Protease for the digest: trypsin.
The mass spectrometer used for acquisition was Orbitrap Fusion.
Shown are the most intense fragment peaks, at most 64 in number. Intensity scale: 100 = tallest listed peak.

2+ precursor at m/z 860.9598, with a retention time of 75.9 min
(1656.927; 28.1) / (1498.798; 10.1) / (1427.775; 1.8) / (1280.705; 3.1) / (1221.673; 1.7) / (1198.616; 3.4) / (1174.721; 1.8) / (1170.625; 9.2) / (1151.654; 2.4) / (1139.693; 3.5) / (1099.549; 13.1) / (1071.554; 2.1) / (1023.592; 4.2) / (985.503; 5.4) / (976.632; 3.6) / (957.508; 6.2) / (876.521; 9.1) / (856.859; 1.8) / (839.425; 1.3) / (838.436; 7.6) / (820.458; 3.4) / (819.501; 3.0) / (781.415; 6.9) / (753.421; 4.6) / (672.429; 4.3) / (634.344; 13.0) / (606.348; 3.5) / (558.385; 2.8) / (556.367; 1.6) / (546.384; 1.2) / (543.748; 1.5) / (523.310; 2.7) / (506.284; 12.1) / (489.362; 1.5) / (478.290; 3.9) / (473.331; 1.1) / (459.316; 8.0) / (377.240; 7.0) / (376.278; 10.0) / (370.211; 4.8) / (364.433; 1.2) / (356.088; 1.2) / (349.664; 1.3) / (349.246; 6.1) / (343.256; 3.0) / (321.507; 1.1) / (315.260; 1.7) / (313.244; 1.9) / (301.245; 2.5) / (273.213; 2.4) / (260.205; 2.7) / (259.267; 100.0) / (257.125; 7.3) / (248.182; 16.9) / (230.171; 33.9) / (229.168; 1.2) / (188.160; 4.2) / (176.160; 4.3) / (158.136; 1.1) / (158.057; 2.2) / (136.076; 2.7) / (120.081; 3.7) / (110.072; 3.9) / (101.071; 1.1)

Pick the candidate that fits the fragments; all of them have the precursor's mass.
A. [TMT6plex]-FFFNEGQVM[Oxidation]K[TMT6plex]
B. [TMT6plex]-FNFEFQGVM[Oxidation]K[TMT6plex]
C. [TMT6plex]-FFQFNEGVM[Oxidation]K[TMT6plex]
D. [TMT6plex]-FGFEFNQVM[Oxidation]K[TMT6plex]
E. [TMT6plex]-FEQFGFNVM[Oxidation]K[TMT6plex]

Answer E: [TMT6plex]-FEQFGFNVM[Oxidation]K[TMT6plex]. Looking at matched b and y ions, we get 5 for A, 5 for B, 5 for C, 6 for D and 10 for E.

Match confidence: 0.99
Annotated peaks: y1 at 376.278; y2 at 523.310; b1 at 377.240; b2 at 506.284; b3 at 634.344; b4 at 781.415; b5 at 838.436; b6 at 985.503; b7 at 1099.549; b8 at 1198.616; y2-CH4SO at 459.316; y3-CH4SO at 558.385; y4-CH4SO at 672.429; y5-CH4SO at 819.501; y6-CH4SO at 876.521; y7-CH4SO at 1023.592; y8-CH4SO at 1151.654; a1 at 349.246; a2 at 478.290; a3 at 606.348; a4 at 753.421; a6 at 957.508; a7 at 1071.554; a8 at 1170.625; immonium Q at 101.071; immonium F at 120.081; tag ion at 230.171